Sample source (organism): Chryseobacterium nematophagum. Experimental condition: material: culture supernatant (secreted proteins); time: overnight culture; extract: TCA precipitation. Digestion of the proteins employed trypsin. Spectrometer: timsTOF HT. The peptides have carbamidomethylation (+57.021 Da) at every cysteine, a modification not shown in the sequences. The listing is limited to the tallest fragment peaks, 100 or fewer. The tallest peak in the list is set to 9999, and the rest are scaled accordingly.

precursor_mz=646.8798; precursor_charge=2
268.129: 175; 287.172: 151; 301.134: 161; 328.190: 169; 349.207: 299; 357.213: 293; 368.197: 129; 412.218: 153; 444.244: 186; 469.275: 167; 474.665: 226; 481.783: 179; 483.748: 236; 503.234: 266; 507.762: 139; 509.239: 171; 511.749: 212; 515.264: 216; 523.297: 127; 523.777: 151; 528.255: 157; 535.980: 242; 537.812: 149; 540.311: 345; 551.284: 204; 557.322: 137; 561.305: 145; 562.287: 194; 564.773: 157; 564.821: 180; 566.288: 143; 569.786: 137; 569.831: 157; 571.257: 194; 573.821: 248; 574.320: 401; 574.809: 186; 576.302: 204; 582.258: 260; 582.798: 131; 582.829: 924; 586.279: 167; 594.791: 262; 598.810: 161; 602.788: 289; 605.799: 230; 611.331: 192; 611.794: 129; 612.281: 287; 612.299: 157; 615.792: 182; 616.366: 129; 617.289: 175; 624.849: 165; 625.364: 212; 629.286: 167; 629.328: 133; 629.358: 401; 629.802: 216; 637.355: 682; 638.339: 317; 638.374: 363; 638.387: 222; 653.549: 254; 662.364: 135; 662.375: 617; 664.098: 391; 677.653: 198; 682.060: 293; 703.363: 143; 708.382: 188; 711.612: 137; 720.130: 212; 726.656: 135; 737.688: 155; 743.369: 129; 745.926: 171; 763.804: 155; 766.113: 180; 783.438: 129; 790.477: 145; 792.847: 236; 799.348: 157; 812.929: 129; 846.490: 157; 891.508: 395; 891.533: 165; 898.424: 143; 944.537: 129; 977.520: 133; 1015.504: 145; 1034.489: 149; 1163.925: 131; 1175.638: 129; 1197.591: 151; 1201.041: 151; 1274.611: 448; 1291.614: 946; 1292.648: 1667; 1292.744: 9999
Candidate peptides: {"KSSVTKAELTTK": "probable"}
Modifications: none
Monoisotopic mass: 1291.7347 Da
Precursor mass error: +8.0 ppm
Backbone bonds with an ion: 7 of 11
Fragment matches:
- 349.21: y3
- 523.30: b10++
- 564.82: b11-H2O++
- 573.82: b11++
- 574.32: y5-NH3
- 582.83: y11++
- 638.37: prec-NH3++
- 662.38: y6
- 790.48: y7
- 891.51: y8
- 944.54: b9
- 1292.74: prec